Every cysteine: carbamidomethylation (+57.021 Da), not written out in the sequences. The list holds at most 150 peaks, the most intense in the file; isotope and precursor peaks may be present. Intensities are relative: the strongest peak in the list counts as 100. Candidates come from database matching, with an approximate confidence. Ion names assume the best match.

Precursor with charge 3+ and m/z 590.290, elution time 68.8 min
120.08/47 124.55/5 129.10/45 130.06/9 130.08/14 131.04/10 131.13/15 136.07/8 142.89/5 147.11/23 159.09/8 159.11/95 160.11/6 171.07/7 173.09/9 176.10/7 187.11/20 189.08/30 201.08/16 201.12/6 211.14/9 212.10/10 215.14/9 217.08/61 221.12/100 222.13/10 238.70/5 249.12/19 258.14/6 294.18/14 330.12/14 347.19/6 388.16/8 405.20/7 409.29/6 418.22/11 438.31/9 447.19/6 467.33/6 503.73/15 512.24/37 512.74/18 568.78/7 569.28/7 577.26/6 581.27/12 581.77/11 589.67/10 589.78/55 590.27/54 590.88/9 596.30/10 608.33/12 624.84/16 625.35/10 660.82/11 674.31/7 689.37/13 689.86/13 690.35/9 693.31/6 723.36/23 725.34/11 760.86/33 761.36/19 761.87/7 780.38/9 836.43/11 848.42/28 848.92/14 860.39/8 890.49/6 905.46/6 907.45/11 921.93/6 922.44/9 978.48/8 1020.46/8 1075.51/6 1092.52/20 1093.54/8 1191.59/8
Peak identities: 120.08: imm. F | 129.10: y1-H2O | 130.08: y1-NH3 | 147.11: y1 | 221.12: a2 | 222.13: a2 isotope | 249.12: b2 | 258.14: y2-H2O | 330.12: int(AEE) | 347.19: y3 | 418.22: y4 | 596.30: y11 2+ | 660.82: y12 2+ | 725.34: y13 2+ | 760.86: y14 2+ | 761.36: y14 2+ isotope | 761.87: y14 2+ 2nd isotope | 836.43: y7 | 907.45: y8 | 978.48: y9 | 1075.51: y10-NH3 | 1092.52: y10 | 1191.59: y11
Ranked matches:
- TFAEEVNAAFRDAAEK	99%
PTMs: none
Molecular formula: C77H117N21O27
Monoisotopic mass: 1767.8428 Da
Cleavages seen: 11 of 15
Precursor neutral mass: 1767.848 Da
Order not shown by the fragments: T1-F2, F10-D12, A14-E15

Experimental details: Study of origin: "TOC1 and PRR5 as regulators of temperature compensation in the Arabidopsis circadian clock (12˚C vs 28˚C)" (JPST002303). The sample originates from Arabidopsis thaliana. The proteins were cleaved with trypsin. Instrument: Orbitrap Exploris 480 (fragmentation by HCD).